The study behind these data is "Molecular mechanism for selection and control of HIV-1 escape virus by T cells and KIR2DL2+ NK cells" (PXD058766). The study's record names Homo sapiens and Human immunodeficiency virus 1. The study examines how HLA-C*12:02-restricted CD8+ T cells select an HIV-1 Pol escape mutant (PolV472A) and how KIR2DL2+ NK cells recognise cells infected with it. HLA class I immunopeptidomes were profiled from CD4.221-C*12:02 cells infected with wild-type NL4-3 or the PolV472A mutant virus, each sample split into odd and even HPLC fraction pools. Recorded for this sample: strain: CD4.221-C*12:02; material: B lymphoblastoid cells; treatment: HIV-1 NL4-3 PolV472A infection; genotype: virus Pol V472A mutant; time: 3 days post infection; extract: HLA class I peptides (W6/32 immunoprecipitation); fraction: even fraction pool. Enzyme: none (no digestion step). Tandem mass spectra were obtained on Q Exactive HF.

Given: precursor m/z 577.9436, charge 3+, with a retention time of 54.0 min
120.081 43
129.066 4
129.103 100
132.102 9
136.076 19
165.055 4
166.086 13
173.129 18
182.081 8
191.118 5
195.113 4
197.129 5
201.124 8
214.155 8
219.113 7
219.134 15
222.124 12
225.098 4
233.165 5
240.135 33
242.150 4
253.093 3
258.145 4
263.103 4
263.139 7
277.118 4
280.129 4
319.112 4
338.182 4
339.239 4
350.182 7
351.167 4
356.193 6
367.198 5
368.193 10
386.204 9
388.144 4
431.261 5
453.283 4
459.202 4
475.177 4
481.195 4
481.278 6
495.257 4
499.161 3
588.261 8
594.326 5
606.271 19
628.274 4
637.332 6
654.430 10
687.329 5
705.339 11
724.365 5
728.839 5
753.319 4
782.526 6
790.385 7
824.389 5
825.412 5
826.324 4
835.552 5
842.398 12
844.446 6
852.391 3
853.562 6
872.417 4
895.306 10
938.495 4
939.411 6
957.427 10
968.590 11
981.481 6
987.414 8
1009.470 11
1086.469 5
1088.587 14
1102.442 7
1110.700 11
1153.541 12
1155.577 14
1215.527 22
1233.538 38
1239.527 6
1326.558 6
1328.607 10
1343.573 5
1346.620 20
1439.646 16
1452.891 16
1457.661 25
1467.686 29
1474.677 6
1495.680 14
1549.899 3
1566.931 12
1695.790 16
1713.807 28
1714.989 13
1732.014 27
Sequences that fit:
  EKQIFEDHVFCHSL	near certain, 99%
Mods: none | Formula: C78H114N20O23S | Calculated monoisotopic mass: 1730.8086 Da | Mass error: +0.2 ppm | Explained intensity: 38% | From protein: Calcium-binding and coiled-coil domain-containing protein 2 (CALCOCO2, Q13137) | Precursor neutral mass: 1730.809 Da
Ion assignments: 120.081: immonium F; 132.102: y1; 201.124: y2-H2O; 219.134: y2; 240.135: b2-H2O; 258.145: b2; 338.182: y3-H2O; 356.193: y3; 368.193: b3-H2O; 386.204: b3; 388.144: FCH internal; 459.202: y4; 475.177: FCHS internal; 481.278: b4-H2O; 588.261: y5-H2O; 606.271: y5; 687.329: y6-H2O; 705.339: y6; 728.839: y12-H2O++; 824.389: y7-H2O; 842.398: y7; 872.417: b7-H2O; 939.411: y8-H2O; 957.427: y8; 1009.470: b8-H2O; 1086.469: y9; 1215.527: y10-H2O; 1233.538: y10; 1328.607: y11-H2O; 1346.620: y11; 1457.661: y12-NH3; 1474.677: y12; 1495.680: b12-H2O
Probable co-eluting peptide: SILRLAKADGIVSKNF, charge 3, m/z 578.01; its peaks: 166.086: y1; 280.129: y2; 495.257: y4; 594.326: y5; 654.430: b6; 782.526: b7; 853.562: b8; 968.590: b9; 1452.891: b14; 1566.931: b15